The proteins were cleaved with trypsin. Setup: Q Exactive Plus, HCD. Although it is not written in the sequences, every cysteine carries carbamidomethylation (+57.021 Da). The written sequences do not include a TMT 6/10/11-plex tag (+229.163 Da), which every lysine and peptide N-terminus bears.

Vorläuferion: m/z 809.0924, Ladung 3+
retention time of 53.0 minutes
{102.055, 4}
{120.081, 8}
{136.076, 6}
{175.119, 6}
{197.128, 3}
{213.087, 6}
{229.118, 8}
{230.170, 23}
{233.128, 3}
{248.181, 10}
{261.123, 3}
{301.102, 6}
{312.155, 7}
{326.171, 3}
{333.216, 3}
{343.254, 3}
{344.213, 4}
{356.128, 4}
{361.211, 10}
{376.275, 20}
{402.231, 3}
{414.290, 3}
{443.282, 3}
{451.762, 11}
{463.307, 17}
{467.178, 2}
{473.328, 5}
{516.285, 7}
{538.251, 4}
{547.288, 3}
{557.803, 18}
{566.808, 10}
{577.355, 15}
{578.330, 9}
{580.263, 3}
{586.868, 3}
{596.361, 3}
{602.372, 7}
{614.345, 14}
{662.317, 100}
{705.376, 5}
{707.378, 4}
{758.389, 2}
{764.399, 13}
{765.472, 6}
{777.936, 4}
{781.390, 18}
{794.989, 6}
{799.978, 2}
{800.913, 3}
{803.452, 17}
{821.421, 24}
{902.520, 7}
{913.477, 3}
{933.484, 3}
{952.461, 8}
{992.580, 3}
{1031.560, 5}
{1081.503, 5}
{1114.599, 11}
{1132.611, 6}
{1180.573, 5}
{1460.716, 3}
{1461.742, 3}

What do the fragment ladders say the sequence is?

Taking the precursor at m/z 809.0924 with its charge of 3+, we get a neutral mass of 2424.255 Da.

The y series is read from the C-terminus and starts from water plus a proton (19.018):
y1 376.275: +357.257 = K(+229.16)
y2 463.307: +87.032 = S
y3 578.330: +115.023 = D
y4 707.378: +129.048 = E
y5 764.399: +57.021 = G
y6 821.421: +57.022 = G
y7 952.461: +131.040 = M
y8 1081.503: +129.042 = E
y9 1180.573: +99.070 = V
Final y -> MH+: 1244.69 = residues left unassigned

Starting from a proton (1.007), the b series reads from the N-terminus:
b2 414.290: +413.283 = possibly A + L/I, after taking off the terminal +229.16 (order not shown)
b3 577.355: +163.065 = Y
b5 803.452: +226.097 = possibly E + P (order not shown)
b6 902.520: +99.068 = V
b7 1031.560: +129.040 = E
b8 1132.611: +101.051 = T

Given the precursor mass, the b ion at 1132.611 and the y ion at 1180.573 break bonds that are 113.09 apart: L/I

So far the sequence reads <gap 413.283>Y<gap 226.097>VETLVEMGGEDSK, with masses in place of the unread parts. Each L may be isoleucine.

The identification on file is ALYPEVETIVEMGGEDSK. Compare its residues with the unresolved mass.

413.283 Da is (tmt)-AL, whose residues add up to 413.284.
226.097 Da is PE, whose residues add up to 226.095.
Peptide mass: 2424.250 Da (calculated).

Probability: 99%
Peak identities: 821.421 -> y6+ | 230.170 -> cleaved tag | 376.275 -> y1+ | 803.452 -> b5+ | 463.307 -> y2+ | 577.355 -> b3+ | 764.399 -> y5+ | 1114.599 -> b8-H2O+ | 578.330 -> y3+ | 952.461 -> y7+ | 902.520 -> b6+ | 136.076 -> immonium Y | 1132.611 -> b8+ | 1081.503 -> y8+ | 1031.560 -> b7+ | 1180.573 -> y9+ | 707.378 -> y4+ | 102.055 -> immonium E | 326.171 -> int PEV | 414.290 -> b2+